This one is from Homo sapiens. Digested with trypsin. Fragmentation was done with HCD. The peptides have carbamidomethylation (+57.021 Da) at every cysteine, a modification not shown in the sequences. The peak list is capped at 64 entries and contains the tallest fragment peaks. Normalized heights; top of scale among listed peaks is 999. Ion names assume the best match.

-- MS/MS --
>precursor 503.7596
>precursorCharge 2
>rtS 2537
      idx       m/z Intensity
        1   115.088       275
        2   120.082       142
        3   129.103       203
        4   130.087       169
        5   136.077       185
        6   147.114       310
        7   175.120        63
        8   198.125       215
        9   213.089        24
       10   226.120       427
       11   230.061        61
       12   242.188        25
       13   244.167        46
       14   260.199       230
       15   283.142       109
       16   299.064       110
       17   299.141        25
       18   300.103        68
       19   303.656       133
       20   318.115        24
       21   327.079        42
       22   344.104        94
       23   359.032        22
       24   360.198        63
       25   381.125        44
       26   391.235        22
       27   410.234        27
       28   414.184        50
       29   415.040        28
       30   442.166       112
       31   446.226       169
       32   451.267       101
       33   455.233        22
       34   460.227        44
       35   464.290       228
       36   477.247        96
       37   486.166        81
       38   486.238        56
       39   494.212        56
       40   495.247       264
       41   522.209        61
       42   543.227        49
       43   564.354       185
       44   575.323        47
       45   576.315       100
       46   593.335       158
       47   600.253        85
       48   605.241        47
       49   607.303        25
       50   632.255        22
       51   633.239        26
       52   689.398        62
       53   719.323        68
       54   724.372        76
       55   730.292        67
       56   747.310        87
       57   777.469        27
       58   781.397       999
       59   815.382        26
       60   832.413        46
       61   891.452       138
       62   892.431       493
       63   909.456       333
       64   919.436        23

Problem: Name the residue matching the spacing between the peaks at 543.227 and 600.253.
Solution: Difference 57.026, in line with glycine (G) (residue mass 57.021).

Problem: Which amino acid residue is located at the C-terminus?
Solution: K, that is, lysine.

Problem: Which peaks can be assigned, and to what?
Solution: 147.114 y1 +K, 260.199 y2 +L, 464.290 y4 +GF, 593.335 y5 +E, 724.372 y6 +M, 781.397 y7 +G, 909.456 y8 +Q, 455.233 y8^2+, 226.120 b2 +PQ, 283.142 b3 +G, 414.184 b4 +M, 543.227 b5 +E, 600.253 b6 +G, 129.103 y1-H2O, 130.087 y1-NH3, 242.188 y2-H2O, 575.323 y5-H2O, 891.452 y8-H2O, 892.431 y8-NH3, 446.226 y8-H2O^2+, 730.292 b7-NH3, 198.125 a2, 495.247 precursor-NH3^2+, 300.103 int(GME-H2O), 318.115 int(GME), 120.082 F immonium

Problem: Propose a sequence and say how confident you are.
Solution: PQGMEGFLK, confident

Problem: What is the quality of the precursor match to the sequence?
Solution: Computed m/z 503.7550, giving +9.2 ppm error.